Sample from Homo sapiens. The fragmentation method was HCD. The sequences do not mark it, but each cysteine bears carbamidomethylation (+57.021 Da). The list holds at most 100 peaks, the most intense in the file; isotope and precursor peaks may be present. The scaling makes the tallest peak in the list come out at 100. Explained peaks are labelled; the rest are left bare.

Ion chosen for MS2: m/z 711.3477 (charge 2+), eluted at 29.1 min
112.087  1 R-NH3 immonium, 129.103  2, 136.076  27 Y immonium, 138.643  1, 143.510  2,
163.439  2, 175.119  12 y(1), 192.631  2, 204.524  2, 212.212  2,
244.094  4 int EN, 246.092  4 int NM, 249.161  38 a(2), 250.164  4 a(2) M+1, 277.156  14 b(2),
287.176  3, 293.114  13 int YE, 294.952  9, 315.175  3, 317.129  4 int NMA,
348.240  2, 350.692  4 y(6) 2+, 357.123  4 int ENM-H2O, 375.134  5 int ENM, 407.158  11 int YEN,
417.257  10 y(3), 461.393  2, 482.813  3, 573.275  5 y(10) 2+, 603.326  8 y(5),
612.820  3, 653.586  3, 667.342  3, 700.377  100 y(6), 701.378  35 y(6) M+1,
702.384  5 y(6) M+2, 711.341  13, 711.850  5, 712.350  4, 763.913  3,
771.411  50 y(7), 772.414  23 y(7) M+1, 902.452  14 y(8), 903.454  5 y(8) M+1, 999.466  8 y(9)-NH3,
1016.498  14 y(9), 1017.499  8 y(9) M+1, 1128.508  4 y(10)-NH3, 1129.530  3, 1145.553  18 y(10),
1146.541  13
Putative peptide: IYENMAPGENKR
Estimated confidence: 0.99
Theoretical neutral mass: 1420.6769 Da
Precursor mass error: +2.8 ppm
Bond coverage: 8 of 11
Protein: 26S proteasome non-ATPase regulatory subunit 2 (PSMD2, Q13200)